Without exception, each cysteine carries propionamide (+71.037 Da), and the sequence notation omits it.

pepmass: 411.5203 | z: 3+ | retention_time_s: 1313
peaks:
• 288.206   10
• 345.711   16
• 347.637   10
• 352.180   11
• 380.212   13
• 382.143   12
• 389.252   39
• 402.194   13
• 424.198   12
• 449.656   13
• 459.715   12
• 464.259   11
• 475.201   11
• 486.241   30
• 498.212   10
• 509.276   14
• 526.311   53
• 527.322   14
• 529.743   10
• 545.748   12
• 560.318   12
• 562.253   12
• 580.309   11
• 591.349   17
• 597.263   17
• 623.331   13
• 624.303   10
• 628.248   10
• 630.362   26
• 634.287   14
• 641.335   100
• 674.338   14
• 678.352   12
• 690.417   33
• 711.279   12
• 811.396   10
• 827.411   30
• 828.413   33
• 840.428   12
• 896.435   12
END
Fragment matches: 288.21 (y2), 389.25 (y3), 526.31 (y4), 641.34 (y5), 827.41 (y6), 486.24 (y8^2+), 509.28 (y4-17), 623.33 (y5-18), 624.30 (y5-17), 896.44 (y7-18)
Best candidate: CSGSWDHTLR
Conf.: very high, 99%
Modifications: only the fixed ones
Theoretical neutral mass: 1231.5404 Da
Share of listed intensity explained: 42%
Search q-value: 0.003
Protein match: Guanine nucleotide-binding protein subunit beta-5 (GNB5, O14775)
Residues: 383-392
Termini: one end was not made by the enzyme
Order taken from the database: C1-S2, G3-S4, L9-R10

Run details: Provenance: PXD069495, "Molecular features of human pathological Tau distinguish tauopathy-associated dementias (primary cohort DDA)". The biological material was derived from Homo sapiens. Experimental condition: material: cerebral cortex; clinical group: chronic traumatic encephalopathy; extract: sarkosyl-insoluble fraction. Protein digestion was performed with trypsin. Instrument = timsTOF Pro.